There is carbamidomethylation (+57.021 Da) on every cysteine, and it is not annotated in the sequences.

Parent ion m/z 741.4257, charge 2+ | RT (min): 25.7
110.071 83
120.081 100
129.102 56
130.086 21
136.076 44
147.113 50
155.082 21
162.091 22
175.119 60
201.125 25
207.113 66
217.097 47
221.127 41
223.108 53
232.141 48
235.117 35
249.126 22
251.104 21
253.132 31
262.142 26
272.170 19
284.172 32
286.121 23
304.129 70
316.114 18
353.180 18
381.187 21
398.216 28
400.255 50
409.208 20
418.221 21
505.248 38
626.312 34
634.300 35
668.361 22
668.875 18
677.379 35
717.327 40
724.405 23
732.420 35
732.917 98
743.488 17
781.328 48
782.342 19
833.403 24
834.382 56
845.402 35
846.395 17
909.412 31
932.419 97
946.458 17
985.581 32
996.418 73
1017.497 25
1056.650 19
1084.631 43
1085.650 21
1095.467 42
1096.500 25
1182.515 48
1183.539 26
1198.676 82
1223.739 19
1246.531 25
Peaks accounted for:
147.113 y1
284.172 y2
398.216 y3
985.581 b9
1084.631 b10
1198.676 b11
668.361 b12^2
129.102 y1-H2O
130.086 y1-NH3
381.187 y3-NH3
732.420 precursor-H2O^2
732.917 precursor-NH3^2
110.071 Imm-H
Top hit: RLESIATTLVNHK (prob. 90%)
Modified residues: none | Theoretical neutral mass: 1480.8362 Da | Precursor error: +0.5 ppm | Matched intensity: 25% | Bonds covered: 4 of 12 | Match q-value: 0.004 | Protein's organism: Bos taurus | Measured neutral mass: 1480.837 Da | Residues whose order the peaks leave open: R1-L9
Probably co-isolated: FSSYSQM[Oxidation]ESWGR/2 at m/z 740.81, with y1 175.119, y2 232.141, y3 418.221, y4 505.248, y6 781.328, y8 996.418

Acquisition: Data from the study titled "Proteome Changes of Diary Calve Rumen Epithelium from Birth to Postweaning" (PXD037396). In terms of species, the sample is from Bos taurus. Digestion: trypsin. Fragmentation by HCD; spectra measured on Q Exactive HF.